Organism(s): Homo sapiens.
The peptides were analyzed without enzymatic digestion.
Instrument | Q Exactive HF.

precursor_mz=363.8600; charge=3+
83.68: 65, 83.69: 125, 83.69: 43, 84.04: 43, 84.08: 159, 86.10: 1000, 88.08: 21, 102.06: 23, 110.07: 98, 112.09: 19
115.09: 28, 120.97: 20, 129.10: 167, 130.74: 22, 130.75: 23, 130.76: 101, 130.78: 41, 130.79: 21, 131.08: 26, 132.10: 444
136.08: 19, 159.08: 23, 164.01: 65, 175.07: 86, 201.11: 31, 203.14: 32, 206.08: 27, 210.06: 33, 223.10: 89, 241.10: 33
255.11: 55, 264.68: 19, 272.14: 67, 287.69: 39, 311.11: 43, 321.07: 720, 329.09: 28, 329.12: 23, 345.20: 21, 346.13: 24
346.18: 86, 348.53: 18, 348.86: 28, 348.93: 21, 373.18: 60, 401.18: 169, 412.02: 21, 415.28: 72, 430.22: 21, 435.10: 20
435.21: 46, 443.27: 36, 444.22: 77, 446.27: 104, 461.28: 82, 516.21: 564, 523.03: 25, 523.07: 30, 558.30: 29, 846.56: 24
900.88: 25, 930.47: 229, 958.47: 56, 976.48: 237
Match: DREDKRSAL
Est. probability: 0.99
Calculated monoisotopic mass: 1088.5574 Da
Precursor mass error: +0.7 ppm
Matched intensity: 54%
Bond coverage: 6 of 8
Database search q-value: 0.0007
Taxon: Homo sapiens
Observed mass: 1088.558 Da
Order not fixed by the main ion series: D1-R2, R6-S7
Peaks accounted for: immonium L/I at 86.10; b4 at 516.21; y1 at 132.10; a8 at 930.47; b3 at 401.18; immonium K-17 at 84.08; y4 at 446.27; b7^2 at 444.22; b2 at 272.14; a3 at 373.18; b8 at 958.47; b2-17 at 255.11; b7-18^2 at 435.21; immonium E-18 at 84.04; y5^2 at 287.69; KRSA internal at 443.27; y2 at 203.14; SA-28 internal at 131.08; SA internal at 159.08; immonium E at 102.06; y6^2 at 345.20; immonium R-17 at 112.09